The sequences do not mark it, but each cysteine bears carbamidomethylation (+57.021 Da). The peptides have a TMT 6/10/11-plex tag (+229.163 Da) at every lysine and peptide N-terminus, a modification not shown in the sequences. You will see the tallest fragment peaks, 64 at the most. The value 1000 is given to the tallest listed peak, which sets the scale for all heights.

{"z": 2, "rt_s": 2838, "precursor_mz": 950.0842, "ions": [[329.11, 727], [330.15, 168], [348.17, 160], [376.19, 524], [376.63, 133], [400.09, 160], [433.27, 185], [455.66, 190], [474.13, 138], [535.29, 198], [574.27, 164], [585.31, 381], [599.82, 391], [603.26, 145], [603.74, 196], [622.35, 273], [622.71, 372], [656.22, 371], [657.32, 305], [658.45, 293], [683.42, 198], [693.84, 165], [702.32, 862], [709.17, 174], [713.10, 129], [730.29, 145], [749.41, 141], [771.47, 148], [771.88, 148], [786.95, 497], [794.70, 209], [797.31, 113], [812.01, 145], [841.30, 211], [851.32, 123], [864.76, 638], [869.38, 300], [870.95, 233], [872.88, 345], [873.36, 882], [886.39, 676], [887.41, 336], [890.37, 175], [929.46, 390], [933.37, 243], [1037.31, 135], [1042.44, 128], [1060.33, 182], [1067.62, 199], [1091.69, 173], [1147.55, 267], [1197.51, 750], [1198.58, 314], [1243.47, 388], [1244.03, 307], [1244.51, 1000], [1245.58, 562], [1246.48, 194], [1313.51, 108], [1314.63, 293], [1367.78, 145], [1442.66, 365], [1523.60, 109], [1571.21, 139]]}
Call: VAGGAAPSKPASAK [99%]
PTMs: only the fixed ones
Calculated monoisotopic mass: 1898.1558 Da
Mass error: -1.0 ppm
Intensity explained: 32%
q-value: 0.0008
Protein: Nucleolar and coiled-body phosphoprotein 1 (NOLC1, Q14978)
Fragment matches:
b1 329.11
y1 376.19
b2 400.09
b5 585.31
y8^2+ 622.71
b6 656.22
b11^2+ 683.42
y5 702.32
y6-NH3 1042.44
b9 1197.51
b9 isotope 1198.58
y8 1243.47
y9 1314.63
y10-H2O 1367.78
y11 1442.66
b13 1523.60

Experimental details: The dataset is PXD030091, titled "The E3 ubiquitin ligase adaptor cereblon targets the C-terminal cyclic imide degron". Species listed for the study: Homo sapiens and Bos taurus. Recorded for this sample: strain: MM.1S; material: cells. Proteolysis was carried out with trypsin. Acquisition details: instrument Orbitrap Fusion Lumos, fragmentation CID. MS2 resolution: low (0.5 m/z tolerance).